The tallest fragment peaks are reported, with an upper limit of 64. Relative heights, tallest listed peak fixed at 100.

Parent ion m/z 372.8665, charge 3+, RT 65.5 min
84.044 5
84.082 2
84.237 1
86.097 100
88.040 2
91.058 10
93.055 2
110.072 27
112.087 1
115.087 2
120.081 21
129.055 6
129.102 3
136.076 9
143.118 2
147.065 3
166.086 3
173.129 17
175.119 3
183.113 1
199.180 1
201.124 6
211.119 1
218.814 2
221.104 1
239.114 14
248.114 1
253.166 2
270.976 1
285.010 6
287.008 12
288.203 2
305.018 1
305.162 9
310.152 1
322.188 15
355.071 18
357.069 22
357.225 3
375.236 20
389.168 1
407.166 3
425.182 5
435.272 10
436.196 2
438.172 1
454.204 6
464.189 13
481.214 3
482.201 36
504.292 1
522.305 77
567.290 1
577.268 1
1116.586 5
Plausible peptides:
- HTADGISIRF	0.99
Modifications: none
Molecular formula: C49H77N15O15
Calculated monoisotopic mass: 1115.5724 Da
Share of listed intensity explained: 72%
Protein match: DNA ligase 3 (LIG3, P49916)
Location: 795-804
Precursor neutral mass: 1115.578 Da
Stretches of unproven order: H1-T2
Annotated peaks:
84.044 5 unknown
84.082 2 unknown
84.237 1 unknown
86.097 100 immonium L/I
88.040 2 immonium D
91.058 10 unknown
93.055 2 unknown
110.072 27 immonium H
112.087 1 immonium R-17
115.087 2 unknown
120.081 21 immonium F
129.055 6 unknown
129.102 3 unknown
136.076 9 unknown
143.118 2 unknown
147.065 3 unknown
166.086 3 y1
173.129 17 int(IS-28)
175.119 3 unknown
183.113 1 int(IS-18)
199.180 1 unknown
201.124 6 int(IS)
211.119 1 a2
218.814 2 unknown
221.104 1 b2-18
239.114 14 b2
248.114 1 unknown
253.166 2 unknown
270.976 1 unknown
285.010 6 unknown
287.008 12 unknown
288.203 2 unknown
305.018 1 unknown
305.162 9 y2-17
310.152 1 b3
322.188 15 y2
355.071 18 unknown
357.069 22 unknown
357.225 3 int(SIR)
375.236 20 unknown
389.168 1 unknown
407.166 3 b4-18
425.182 5 b4
435.272 10 y3
436.196 2 unknown
438.172 1 unknown
454.204 6 a5
464.189 13 b5-18
481.214 3 unknown
482.201 36 b5
504.292 1 y4-18
522.305 77 y4
567.290 1 unknown
577.268 1 b6-18
1116.586 5 p

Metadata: Organism(s): Homo sapiens. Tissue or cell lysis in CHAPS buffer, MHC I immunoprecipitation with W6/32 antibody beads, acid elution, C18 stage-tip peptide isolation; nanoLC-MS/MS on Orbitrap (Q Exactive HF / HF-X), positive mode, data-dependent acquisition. Experimental condition: extract: MHC class I immunoprecipitated peptides. The samples were not digested with a protease.